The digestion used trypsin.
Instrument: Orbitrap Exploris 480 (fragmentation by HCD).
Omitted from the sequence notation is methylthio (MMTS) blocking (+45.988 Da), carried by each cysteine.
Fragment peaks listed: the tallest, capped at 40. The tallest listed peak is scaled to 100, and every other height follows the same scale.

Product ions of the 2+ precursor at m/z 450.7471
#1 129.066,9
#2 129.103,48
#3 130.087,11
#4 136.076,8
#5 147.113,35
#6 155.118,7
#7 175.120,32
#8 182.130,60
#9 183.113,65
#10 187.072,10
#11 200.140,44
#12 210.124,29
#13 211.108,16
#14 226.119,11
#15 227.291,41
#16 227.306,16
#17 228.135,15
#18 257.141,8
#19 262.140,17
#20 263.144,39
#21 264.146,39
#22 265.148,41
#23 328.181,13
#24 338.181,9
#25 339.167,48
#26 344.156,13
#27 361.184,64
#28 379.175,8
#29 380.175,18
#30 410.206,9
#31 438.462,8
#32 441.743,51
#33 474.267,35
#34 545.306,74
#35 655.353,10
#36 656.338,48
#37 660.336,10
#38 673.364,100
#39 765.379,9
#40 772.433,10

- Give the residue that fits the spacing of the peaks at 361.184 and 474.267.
  The separation is 113.083, consistent with leucine or isoleucine (L/I) at residue mass 113.084.

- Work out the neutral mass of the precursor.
  899.480 Da, which is the difference m/z − 1.00728 multiplied by 2.

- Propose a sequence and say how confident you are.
  QVQALGER
Probability: 99%

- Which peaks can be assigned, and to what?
  - 673.364: y6
- 545.306: y5
- 361.184: y3
- 441.743: p-H2O++
- 656.338: y6-NH3
- 339.167: b3-NH3
- 200.140: a2
- 474.267: y4
- 175.120: y1
- 210.124: b2-H2O
- 211.108: b2-NH3
- 228.135: b2
- 344.156: y3-NH3
- 328.181: y6-H2O++
- 655.353: y6-H2O
- 187.072: internal GE
- 772.433: y7
- 338.181: b3-H2O
- 410.206: b4-NH3

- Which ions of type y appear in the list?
  y1, y3, y4, y5, y6 and y7.